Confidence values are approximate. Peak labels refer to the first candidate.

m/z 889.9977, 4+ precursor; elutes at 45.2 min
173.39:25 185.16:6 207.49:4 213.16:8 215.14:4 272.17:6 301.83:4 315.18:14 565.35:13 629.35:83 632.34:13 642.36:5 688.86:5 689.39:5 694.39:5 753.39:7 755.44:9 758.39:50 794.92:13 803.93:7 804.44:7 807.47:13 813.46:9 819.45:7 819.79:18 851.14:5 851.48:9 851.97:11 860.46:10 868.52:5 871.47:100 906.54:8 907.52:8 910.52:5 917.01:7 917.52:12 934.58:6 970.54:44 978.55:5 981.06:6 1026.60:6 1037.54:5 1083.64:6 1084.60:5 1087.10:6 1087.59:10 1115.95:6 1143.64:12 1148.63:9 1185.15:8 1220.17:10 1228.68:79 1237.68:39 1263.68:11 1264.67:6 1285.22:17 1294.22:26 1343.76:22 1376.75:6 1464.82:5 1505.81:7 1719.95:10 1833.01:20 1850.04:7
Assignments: y2 at 272.17 | y5 at 629.35 | y5++ at 315.18 | y6 at 758.39 | y7 at 871.47 | y8 at 970.54 | y9 at 1083.64 | y18++ at 1026.60 | b2 at 213.16 | b11 at 1148.63 | b12 at 1263.68 | b12++ at 632.34 | b13 at 1376.75 | b14 at 1505.81 | b14++ at 753.39 | b15++ at 803.93 | b16 at 1719.95 | b16++ at 860.46 | b17 at 1833.01 | b17++ at 917.01 | b18++ at 981.06 | b20++ at 1087.10 | b21++ at 1143.64 | b23++ at 1237.68 | b24++ at 1294.22 | b25++ at 1343.76 | b27++ at 1464.82 | y5-CH4SO at 565.35 | y6-CH4SO at 694.39 | y7-CH4SO at 807.47 | y8-CH4SO at 906.54 | y16-H2O++ at 910.52 | b15-H2O++ at 794.92 | b16-H2O++ at 851.48 | b16-NH3++ at 851.97 | b22-H2O++ at 1185.15 | b23-H2O++ at 1228.68 | b24-H2O++ at 1285.22 | a2 at 185.16 | int(TL) at 215.14 | b17++ M+1 at 917.52 | b20++ M+1 at 1087.59
Top hit: VLISTQHQAGIDLETLLKPDLTSIVIEPM(ox)LPR, probability 99%
Modifications: oxidation on M29
Formula: C159H270N40O49S
Matched intensity: 82%
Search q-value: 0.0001
Protein: S-adenosylmethionine synthase (metK, A0A0D8FST6)
Position in protein: 193-224
Neutral mass: 3555.962 Da
Residues the ladder does not order: V1-L2, I3-I11, P19-D20, T22-S23, P28-L30, P31-R32

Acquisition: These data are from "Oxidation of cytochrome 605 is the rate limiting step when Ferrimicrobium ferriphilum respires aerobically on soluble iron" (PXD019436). The sample originates from Ferrimicrobium acidiphilum DSM 19497. The sample: run type: fraction series; strain: DSM 19497; material: cells; fraction: basic reverse phase fraction 06. Proteolytic enzyme: trypsin. The spectra come from Orbitrap Fusion, and fragmentation was by HCD.